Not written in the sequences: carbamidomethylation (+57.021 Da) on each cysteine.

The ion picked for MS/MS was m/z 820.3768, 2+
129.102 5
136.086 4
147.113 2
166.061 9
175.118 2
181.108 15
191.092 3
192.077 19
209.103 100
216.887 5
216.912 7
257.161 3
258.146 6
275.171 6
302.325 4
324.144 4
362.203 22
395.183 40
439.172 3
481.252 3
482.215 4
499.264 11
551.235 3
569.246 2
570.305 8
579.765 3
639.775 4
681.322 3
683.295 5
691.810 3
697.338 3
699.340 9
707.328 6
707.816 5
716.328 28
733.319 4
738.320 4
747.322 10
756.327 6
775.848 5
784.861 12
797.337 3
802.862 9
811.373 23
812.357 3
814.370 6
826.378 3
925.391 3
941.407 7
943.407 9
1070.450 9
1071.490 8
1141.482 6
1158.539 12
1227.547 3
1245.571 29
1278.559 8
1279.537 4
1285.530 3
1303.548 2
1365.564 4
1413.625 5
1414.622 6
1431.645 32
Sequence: AHWSSKEDEAHSQK
Assignment confidence: 0.99
Chemical formula: C69H102N22O25; Monoisotopic mass: 1638.7386 Da; Mass error: +0.2 ppm; Share of listed intensity explained: 86%; Precursor neutral mass: 1638.739 Da; Residues whose order the peaks leave open: none
Peak labels: 209.103 -> b2, 395.183 -> b3, 1431.645 -> y12, 1245.571 -> y11, 716.328 -> y12++, 811.373 -> precursor-H2O++, 362.203 -> y3, 181.108 -> a2, 1158.539 -> y10, 784.861 -> y13++, 499.264 -> y4, 747.322 -> b13++, 699.340 -> y6, 1070.450 -> b9, 943.407 -> y8, 1071.490 -> y9, 570.305 -> y5, 1278.559 -> b11, 941.407 -> b8, 707.328 -> y12-H2O++, 275.171 -> y2, 1141.482 -> b10, 258.146 -> y2-NH3, 814.370 -> y7, 1414.622 -> y12-NH3, 129.102 -> y1-H2O, 1413.625 -> y12-H2O, 707.816 -> y12-NH3++, 683.295 -> b12++, 775.848 -> y13-H2O++, 482.215 -> b4, 639.775 -> b11++, 738.320 -> b13-H2O++, 1365.564 -> b12, 324.144 -> int. HW, 1227.547 -> y11-H2O, 551.235 -> b5-H2O, 191.092 -> b2-H2O, 579.765 -> y10++, 481.252 -> y4-H2O, 257.161 -> y2-H2O, 797.337 -> y7-NH3, 697.338 -> b6, 681.322 -> y6-H2O, 826.378 -> b7, 925.391 -> y8-H2O, 569.246 -> b5, 147.113 -> y1

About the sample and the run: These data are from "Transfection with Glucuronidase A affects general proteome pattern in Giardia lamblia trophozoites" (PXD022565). Source species: Giardia duodenalis assemblage B. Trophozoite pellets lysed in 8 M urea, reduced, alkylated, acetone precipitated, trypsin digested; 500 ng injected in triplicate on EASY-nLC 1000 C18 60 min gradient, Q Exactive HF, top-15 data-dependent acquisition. Experimental condition: strain: WBC6; material: trophozoites; genotype: wild type (untransfected); medium: modified TYI-S-33. The enzyme used for digestion was trypsin. Tandem mass spectra were obtained on Q Exactive HF by means of HCD fragmentation.